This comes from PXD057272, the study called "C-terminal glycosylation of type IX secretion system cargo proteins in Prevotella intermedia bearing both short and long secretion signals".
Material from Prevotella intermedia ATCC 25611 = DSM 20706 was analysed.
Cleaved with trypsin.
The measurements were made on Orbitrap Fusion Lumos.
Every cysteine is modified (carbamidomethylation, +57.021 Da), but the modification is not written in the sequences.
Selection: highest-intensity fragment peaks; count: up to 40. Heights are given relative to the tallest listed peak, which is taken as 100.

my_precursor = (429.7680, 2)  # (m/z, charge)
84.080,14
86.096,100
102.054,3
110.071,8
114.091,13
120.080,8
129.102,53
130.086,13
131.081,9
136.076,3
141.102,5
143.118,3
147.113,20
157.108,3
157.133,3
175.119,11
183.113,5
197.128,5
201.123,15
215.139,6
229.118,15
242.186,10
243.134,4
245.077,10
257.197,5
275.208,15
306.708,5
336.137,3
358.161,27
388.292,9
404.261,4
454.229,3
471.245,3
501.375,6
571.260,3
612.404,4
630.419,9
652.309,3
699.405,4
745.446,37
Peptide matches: {"IDELLKK": "80%", "IDEIIKK": "10%", "LDELIKK": "10%"}
Ion assignments (first sequence):
| m/z | ion |
|---|---|
| 147.113 | y1 |
| 275.208 | y2 |
| 388.292 | y3 |
| 501.375 | y4 |
| 630.419 | y5 |
| 745.446 | y6 |
| 229.118 | b2 |
| 358.161 | b3 |
| 471.245 | b4 |
| 129.102 | y1-18 |
| 130.086 | y1-17 |
| 257.197 | y2-18 |
| 612.404 | y5-18 |
| 306.708 | y5-18^2 |
| 201.123 | a2 |
| 215.139 | int(EL-28) |
| 242.186 | int(LK) |
| 243.134 | int(EL) |
| 245.077 | int(DE) |
| 84.080 | imm K-17 |
| 86.096 | imm L/I |
| 102.054 | imm E |